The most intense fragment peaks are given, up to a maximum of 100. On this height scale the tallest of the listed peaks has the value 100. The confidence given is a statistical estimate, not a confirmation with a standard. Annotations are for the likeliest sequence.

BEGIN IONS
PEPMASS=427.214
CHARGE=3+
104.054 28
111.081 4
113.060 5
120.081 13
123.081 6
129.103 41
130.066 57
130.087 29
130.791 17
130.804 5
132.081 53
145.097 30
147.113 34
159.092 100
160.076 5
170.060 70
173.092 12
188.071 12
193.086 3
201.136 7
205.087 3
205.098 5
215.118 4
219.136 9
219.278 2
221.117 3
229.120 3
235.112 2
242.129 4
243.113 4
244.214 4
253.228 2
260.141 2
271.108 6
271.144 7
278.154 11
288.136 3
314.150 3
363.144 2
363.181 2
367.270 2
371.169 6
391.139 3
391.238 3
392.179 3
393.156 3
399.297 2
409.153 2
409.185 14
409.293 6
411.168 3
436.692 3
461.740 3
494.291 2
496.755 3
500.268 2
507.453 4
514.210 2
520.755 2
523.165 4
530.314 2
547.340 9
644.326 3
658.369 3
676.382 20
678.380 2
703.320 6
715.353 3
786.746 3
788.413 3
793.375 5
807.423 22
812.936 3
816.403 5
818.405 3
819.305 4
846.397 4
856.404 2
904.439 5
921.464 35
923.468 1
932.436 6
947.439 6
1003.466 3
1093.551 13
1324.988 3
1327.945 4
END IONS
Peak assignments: y1 +K (147.113); y2 +M (278.154); y3 +I (391.238); y4 +R (547.340); y5 +E (676.382); y6 +M (807.423); y7 +N (921.464); y8++ +A (496.755); y9 +T (1093.551); b2 +WT (288.136); y1-H2O (129.103); y1-NH3 (130.087); y4-NH3 (530.314); y5-H2O (658.369); y7-NH3 (904.439); b7-NH3++ (436.692); a2 (260.141); immonium M (104.054); immonium W (159.092)
Interpretation: WTANMERIMK
Estimated confidence: 99%
Molecular formula: C55H90N16O15S2; Share of listed intensity explained: 42%; Backbone bonds with an ion: 9 of 9; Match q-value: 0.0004; Order not fixed by the main ion series: none

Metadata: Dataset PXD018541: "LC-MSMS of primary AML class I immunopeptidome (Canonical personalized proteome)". The biological material was derived from Homo sapiens. Recorded for this sample: material: leukemic blasts; clinical group: acute myeloid leukemia; extract: MHC class I peptides. No protease was used to prepare these peptides. Tandem mass spectra were obtained on Q Exactive HF.